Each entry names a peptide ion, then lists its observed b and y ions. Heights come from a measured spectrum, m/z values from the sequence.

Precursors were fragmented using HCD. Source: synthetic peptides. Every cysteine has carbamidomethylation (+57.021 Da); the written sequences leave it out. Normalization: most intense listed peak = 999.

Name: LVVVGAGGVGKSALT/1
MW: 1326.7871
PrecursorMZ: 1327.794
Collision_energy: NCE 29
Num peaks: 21
213.160 130 b2
312.228 320 b3
411.297 120 b4
468.318 120 b5
519.314 300 y5
576.335 579 y6
596.377 140 b7
653.398 579 b8
675.404 220 y7
732.425 250 y8
752.466 500 b9
789.446 529 y9
809.488 210 b10
860.484 190 y10
917.505 599 y11
937.583 200 b11
1016.573 370 y12
1024.615 529 b12
1095.652 619 b13
1115.642 250 y13
1208.736 999 b14

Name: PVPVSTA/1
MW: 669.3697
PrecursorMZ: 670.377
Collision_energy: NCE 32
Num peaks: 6
191.103 50 y2
197.128 659 b2
278.135 180 y3
294.181 100 b3
393.250 80 b4
474.256 999 y5

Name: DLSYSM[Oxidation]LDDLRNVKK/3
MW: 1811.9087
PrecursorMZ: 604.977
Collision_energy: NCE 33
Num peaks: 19
147.113 450 y1
229.118 629 b2
275.208 250 y2
316.150 160 b3
374.276 40 y3
379.256 160 y6(2+)
436.769 40 y7(2+)
488.319 20 y4
494.283 40 y8(2+)
550.825 120 y9(2+)
624.342 170 y10(2+)
667.858 569 y11(2+)
749.390 370 y12(2+)
757.504 190 y6
792.906 999 y13(2+)
872.531 120 y7
987.558 160 y8
1100.642 130 y9
1334.710 30 y11